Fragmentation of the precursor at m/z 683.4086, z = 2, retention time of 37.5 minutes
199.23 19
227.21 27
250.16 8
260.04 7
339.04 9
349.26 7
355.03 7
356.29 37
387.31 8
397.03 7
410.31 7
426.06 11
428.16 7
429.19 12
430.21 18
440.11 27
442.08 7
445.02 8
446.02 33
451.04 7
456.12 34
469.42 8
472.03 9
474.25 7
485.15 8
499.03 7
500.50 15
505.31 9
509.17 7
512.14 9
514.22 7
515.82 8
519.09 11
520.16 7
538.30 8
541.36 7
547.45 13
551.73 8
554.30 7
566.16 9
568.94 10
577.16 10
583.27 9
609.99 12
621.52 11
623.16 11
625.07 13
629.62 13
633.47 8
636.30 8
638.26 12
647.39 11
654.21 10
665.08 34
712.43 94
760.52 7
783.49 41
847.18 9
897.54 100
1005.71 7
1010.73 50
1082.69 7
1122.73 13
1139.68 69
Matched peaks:
- a2+, 199.23
- b2+, 227.21
- b3+, 356.29
- y3+, 387.31
- b4+, 469.42
- y4+, 500.50
- b5+, 583.27
- y6+, 712.43
- y7+, 783.49
- y8+, 897.54
- y9+, 1010.73
- y10-NH3+, 1122.73
- y10+, 1139.68
Peptide: LLELNAPDIIVR
Match confidence: confident
Modified residues: none; Molecular formula: C62H108N16O18; Precursor error: -0.1 ppm; Bonds covered: 7 of 11

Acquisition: Conditions of this sample: run type: fraction series; organism: Candidatus Nanohaloarchaeum antarcticus with Halorubrum lacusprofundi (enrichment co-culture); material: cells (whole cell protein extract); extract: SDS-PAGE gel slice, in-gel trypsin digest; fraction: gel slice 175-315 kDa. The digesting enzyme was trypsin. The spectra were recorded on Orbitrap Fusion Lumos. Expect fragment mass errors of up to 0.5 m/z.